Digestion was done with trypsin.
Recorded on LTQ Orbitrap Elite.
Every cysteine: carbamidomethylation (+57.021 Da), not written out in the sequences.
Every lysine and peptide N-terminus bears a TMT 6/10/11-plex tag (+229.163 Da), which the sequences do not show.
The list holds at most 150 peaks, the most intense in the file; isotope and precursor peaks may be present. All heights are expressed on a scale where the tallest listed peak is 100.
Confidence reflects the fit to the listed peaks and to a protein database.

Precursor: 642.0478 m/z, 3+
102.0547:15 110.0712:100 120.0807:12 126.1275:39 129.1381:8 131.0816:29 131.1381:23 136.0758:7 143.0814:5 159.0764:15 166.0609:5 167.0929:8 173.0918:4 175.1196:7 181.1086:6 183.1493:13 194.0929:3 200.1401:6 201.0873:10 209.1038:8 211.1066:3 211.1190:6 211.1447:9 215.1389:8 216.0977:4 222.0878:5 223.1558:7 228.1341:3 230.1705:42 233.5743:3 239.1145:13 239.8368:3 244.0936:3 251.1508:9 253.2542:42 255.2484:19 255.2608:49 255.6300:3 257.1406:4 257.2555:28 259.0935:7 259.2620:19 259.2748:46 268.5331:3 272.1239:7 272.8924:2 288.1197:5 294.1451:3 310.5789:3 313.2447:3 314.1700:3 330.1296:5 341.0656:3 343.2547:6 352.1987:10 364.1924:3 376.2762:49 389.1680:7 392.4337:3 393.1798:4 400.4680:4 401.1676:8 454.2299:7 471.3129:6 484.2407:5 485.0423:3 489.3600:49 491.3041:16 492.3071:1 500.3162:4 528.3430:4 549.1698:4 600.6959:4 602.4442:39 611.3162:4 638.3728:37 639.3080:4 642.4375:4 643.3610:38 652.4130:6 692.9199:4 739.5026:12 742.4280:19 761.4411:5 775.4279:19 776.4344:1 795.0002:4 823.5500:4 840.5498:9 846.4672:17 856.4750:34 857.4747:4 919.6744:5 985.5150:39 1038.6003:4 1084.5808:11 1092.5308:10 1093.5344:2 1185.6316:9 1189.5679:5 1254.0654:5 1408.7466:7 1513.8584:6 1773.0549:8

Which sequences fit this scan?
{"LQGDVNEVTHLLK": "firm"}

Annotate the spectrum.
{"376.2762": "y1", "489.3600": "y2", "602.4442": "y3", "739.5026": "y4", "840.5498": "y5", "343.2547": "b1", "471.3129": "b2", "742.4280": "b5", "856.4750": "b6", "985.5150": "b7", "1084.5808": "b8", "1185.6316": "b9", "272.1239": "int(GDV)", "352.1987": "int(THL)", "102.0547": "E immonium", "110.0712": "H immonium", "230.1705": "whole tag", "126.1275": "reporter ion", "129.1381": "reporter ion", "131.1381": "reporter ion", "857.4747": "b6 isotope"}